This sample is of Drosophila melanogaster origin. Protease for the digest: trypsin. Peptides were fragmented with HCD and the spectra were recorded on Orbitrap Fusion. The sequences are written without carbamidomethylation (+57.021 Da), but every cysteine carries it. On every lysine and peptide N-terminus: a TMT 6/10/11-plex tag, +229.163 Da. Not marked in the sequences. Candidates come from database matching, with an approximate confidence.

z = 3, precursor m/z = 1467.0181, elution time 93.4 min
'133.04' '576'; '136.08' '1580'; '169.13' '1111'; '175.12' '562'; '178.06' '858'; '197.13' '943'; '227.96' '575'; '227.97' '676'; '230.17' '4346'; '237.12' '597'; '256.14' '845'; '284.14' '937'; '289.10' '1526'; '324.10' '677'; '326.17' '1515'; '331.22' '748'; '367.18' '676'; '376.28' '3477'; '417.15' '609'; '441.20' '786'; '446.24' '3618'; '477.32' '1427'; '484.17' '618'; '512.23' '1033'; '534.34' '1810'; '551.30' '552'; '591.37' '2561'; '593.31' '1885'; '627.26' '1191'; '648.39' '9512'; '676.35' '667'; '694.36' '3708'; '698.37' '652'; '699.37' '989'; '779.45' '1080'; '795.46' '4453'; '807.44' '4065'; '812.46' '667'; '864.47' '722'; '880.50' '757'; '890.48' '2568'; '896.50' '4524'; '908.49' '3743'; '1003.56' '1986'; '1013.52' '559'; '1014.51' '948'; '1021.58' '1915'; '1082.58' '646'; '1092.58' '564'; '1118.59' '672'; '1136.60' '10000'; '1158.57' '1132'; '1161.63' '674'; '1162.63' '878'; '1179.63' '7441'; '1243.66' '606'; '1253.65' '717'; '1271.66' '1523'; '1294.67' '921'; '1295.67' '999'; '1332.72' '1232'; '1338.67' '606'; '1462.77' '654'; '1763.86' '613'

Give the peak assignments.
| m/z | ion |
|---|---|
| 376.28 | y1 +K |
| 477.32 | y2 +T |
| 534.34 | y3 +G |
| 591.37 | y4 +G |
| 648.39 | y5 +G |
| 795.46 | y6 +F |
| 896.50 | y7 +T |
| 1082.58 | y8 +W |
| 1179.63 | y9 +P |
| 1294.67 | y10 +D |
| 331.22 | b1 +T |
| 446.24 | b2 +D |
| 593.31 | b3 +F |
| 694.36 | b4 +T |
| 807.44 | b5 +L |
| 908.49 | b6 +T |
| 1021.58 | b7 +I |
| 1136.60 | b8 +D |
| 1332.72 | b10 +PV |
| 1161.63 | y9-H2O |
| 676.35 | b4-H2O |
| 890.48 | b6-H2O |
| 1003.56 | b7-H2O |
| 1118.59 | b8-H2O |
| 779.45 | a5 |
| 880.50 | a6 |
| 169.13 | internal PV-CO |
| 197.13 | internal PV |
| 256.14 | internal PW-CO |
| 284.14 | internal PW |
| 289.10 | internal CQ |
| 324.10 | internal YC |
| 326.17 | internal IDP |
| 417.15 | internal CQQ |
| 441.20 | internal DPVE |
| 512.23 | internal PVEAD |
| 627.26 | internal PVEADD |
| 133.04 | immonium C(cam) |
| 136.08 | immonium Y |
| 230.17 | intact tag |
| 1162.63 | y9-H2O isotope |
| 1295.67 | y10 isotope |

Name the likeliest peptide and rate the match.
1) TDFTLTIDPVEADDAATYYCQQNNEDPWTFGGGTK | 99%

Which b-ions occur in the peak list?
b1, b2, b3, b4, b5, b6, b7, b8 and b10.

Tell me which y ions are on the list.
y1, y2, y3, y4, y5, y6, y7, y8, y9 and y10.